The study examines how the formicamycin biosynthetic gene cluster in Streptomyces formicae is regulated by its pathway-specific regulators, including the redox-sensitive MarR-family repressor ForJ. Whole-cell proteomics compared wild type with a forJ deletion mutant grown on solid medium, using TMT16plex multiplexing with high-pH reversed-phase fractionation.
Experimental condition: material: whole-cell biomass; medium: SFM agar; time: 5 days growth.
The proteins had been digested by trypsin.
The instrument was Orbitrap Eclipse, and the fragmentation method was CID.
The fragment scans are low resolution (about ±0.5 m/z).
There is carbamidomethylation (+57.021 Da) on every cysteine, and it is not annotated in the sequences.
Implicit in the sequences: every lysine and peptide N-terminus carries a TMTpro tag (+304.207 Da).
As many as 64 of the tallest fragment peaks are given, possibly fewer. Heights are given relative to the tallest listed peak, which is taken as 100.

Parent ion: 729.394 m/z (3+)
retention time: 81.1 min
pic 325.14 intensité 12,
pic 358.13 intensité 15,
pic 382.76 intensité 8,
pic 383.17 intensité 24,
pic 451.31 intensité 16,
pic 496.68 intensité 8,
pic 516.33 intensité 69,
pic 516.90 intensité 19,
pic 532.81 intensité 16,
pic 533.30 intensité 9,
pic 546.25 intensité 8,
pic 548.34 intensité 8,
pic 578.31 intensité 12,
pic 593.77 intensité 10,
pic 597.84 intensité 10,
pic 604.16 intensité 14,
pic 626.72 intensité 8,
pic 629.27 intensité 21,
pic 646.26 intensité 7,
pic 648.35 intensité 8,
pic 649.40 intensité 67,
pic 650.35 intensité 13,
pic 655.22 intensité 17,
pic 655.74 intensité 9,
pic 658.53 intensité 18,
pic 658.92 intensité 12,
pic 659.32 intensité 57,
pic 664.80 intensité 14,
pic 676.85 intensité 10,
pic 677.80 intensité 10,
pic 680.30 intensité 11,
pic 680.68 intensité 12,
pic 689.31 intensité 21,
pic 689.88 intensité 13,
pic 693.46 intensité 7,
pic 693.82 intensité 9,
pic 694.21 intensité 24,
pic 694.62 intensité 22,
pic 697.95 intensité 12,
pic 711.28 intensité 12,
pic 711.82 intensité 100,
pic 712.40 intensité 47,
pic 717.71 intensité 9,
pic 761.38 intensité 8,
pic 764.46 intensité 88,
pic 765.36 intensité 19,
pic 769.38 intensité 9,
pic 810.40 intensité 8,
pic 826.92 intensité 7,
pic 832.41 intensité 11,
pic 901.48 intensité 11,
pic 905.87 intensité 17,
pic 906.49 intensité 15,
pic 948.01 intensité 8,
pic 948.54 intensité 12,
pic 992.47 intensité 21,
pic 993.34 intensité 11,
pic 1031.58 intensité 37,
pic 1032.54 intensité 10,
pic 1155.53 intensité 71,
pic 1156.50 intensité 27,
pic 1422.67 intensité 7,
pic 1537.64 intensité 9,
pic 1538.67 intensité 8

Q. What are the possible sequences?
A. DDILACYPGIDPTK
Conf.: 99%

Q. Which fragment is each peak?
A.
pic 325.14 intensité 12 [n/a],
pic 358.13 intensité 15 [n/a],
pic 382.76 intensité 8 [y4 2+],
pic 383.17 intensité 24 [n/a],
pic 451.31 intensité 16 [y1],
pic 496.68 intensité 8 [n/a],
pic 516.33 intensité 69 [y7 2+],
pic 516.90 intensité 19 [n/a],
pic 532.81 intensité 16 [n/a],
pic 533.30 intensité 9 [n/a],
pic 546.25 intensité 8 [n/a],
pic 548.34 intensité 8 [n/a],
pic 578.31 intensité 12 [b7 2+],
pic 593.77 intensité 10 [n/a],
pic 597.84 intensité 10 [y8 2+],
pic 604.16 intensité 14 [n/a],
pic 626.72 intensité 8 [b8 2+],
pic 629.27 intensité 21 [n/a],
pic 646.26 intensité 7 [b9-H2O 2+],
pic 648.35 intensité 8 [b3],
pic 649.40 intensité 67 [y3],
pic 650.35 intensité 13 [y3 iso1],
pic 655.22 intensité 17 [b9 2+],
pic 655.74 intensité 9 [n/a],
pic 658.53 intensité 18 [n/a],
pic 658.92 intensité 12 [n/a],
pic 659.32 intensité 57 [n/a],
pic 664.80 intensité 14 [n/a],
pic 676.85 intensité 10 [n/a],
pic 677.80 intensité 10 [n/a],
pic 680.30 intensité 11 [n/a],
pic 680.68 intensité 12 [n/a],
pic 689.31 intensité 21 [n/a],
pic 689.88 intensité 13 [n/a],
pic 693.46 intensité 7 [n/a],
pic 693.82 intensité 9 [n/a],
pic 694.21 intensité 24 [n/a],
pic 694.62 intensité 22 [n/a],
pic 697.95 intensité 12 [n/a],
pic 711.28 intensité 12 [n/a],
pic 711.82 intensité 100 [b10 2+],
pic 712.40 intensité 47 [n/a],
pic 717.71 intensité 9 [n/a],
pic 761.38 intensité 8 [b4],
pic 764.46 intensité 88 [y4],
pic 765.36 intensité 19 [y4 iso1],
pic 769.38 intensité 9 [b11 2+],
pic 810.40 intensité 8 [n/a],
pic 826.92 intensité 7 [y12 2+],
pic 832.41 intensité 11 [b5],
pic 901.48 intensité 11 [n/a],
pic 905.87 intensité 17 [n/a],
pic 906.49 intensité 15 [n/a],
pic 948.01 intensité 8 [n/a],
pic 948.54 intensité 12 [n/a],
pic 992.47 intensité 21 [b6],
pic 993.34 intensité 11 [b6 iso1],
pic 1031.58 intensité 37 [y7],
pic 1032.54 intensité 10 [y7 iso1],
pic 1155.53 intensité 71 [b7],
pic 1156.50 intensité 27 [b7 iso1],
pic 1422.67 intensité 7 [b10],
pic 1537.64 intensité 9 [b11],
pic 1538.67 intensité 8 [n/a]